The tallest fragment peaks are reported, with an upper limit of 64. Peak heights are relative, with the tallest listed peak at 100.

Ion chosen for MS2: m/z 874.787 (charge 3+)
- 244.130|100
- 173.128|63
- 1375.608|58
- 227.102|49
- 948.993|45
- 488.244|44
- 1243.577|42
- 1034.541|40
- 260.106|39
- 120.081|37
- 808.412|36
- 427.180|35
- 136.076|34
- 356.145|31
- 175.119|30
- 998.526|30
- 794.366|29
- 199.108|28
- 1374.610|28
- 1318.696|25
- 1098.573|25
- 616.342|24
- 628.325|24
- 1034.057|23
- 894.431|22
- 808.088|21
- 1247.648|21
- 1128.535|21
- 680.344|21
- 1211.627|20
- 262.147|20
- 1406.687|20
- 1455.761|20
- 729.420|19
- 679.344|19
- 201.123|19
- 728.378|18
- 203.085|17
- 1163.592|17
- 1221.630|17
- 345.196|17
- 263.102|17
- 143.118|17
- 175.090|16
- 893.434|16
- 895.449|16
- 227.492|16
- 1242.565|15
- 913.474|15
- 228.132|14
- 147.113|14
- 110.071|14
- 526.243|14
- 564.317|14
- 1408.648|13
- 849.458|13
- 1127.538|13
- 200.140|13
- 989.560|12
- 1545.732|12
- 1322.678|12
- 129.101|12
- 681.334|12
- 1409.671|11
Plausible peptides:
- SLPEEAVAEIQHAEEFLIKPESR	very strong, 99%
Molecular formula: C116H184N30O39; Cleavages seen: 15 of 22; Neutral mass: 2621.339 Da
Interpreted peaks:
110.07,H immonium
120.08,F immonium
173.13,a_2
175.12,y_1
201.12,b_2
262.15,y_2
356.15,internal PEE
427.18,internal PEEA
488.24,y_4
616.34,y_5
679.34,b_13-H2O^2
728.38,y_12^2
729.42,y_6
913.47,y_15^2
948.99,y_16^2
989.56,y_8
998.53,y_17^2
1034.06,y_18^2
1098.57,y_19^2
1211.63,y_21^2
1247.65,y_10
1318.70,y_11
1455.76,y_12

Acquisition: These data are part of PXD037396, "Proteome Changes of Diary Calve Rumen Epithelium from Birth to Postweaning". Species: Bos taurus. Recorded for this sample: strain: Holstein; material: rumen epithelium. Enzymatic digestion was performed using trypsin. Instrument: Q Exactive HF, HCD.